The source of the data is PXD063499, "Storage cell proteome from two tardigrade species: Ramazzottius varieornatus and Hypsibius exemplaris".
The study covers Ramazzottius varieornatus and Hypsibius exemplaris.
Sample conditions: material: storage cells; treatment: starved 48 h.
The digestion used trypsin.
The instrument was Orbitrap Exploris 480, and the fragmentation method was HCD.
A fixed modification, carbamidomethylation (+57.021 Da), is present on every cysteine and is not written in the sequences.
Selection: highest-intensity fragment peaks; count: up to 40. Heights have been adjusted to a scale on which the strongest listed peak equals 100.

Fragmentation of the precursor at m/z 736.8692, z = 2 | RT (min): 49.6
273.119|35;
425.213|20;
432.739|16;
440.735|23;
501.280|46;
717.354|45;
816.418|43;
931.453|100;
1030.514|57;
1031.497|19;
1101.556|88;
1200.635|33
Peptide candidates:
  GSGAVAVDVSEPTQR, probability 99%
Theoretical neutral mass: 1471.7267 Da; Share of listed intensity explained: 89%; Cleavages seen: 7 of 14; Protein: Coiled-coil-helix-coiled-coil-helix domain-containing protein 7 (BV898_01452, A0A1W0XBI5); Taxon: Hypsibius exemplaris; Observed mass: 1471.724 Da; Order not fixed by the main ion series: G1-A4, S10-E11, P12-R15
Matched peaks: 273.12 b4, 425.21 b6-18, 501.28 y4, 717.35 y6, 816.42 y7, 931.45 y8, 1030.51 y9, 1101.56 y10, 1200.64 y11